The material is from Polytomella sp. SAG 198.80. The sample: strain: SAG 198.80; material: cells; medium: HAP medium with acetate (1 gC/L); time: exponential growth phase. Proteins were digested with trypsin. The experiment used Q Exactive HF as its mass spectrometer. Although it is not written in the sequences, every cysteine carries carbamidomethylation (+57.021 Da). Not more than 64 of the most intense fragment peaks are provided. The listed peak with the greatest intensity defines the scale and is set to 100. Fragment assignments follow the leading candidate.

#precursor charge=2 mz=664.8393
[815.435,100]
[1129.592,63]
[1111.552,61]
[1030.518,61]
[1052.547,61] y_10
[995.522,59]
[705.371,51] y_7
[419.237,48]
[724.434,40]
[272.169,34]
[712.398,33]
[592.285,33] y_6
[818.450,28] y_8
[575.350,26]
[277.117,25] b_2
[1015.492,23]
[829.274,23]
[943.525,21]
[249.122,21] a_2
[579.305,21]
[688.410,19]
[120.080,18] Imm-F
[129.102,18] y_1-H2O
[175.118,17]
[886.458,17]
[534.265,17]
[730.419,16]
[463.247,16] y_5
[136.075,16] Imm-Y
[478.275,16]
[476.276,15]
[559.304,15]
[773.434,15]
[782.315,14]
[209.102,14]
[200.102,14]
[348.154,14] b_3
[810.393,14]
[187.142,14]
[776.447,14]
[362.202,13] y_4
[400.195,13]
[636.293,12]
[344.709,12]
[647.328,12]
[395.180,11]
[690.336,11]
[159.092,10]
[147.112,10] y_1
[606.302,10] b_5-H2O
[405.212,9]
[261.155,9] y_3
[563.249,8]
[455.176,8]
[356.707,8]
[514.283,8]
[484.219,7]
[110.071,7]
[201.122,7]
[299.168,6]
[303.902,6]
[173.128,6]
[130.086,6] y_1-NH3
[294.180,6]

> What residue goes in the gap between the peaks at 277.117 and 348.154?
Here the gap is 71.037, a match for alanine (A) with its residue mass of 71.037.

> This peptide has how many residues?
12 residues long.

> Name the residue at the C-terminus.
The residue is lysine (K).

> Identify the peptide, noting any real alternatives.
FEAYIIETTGGK - near certain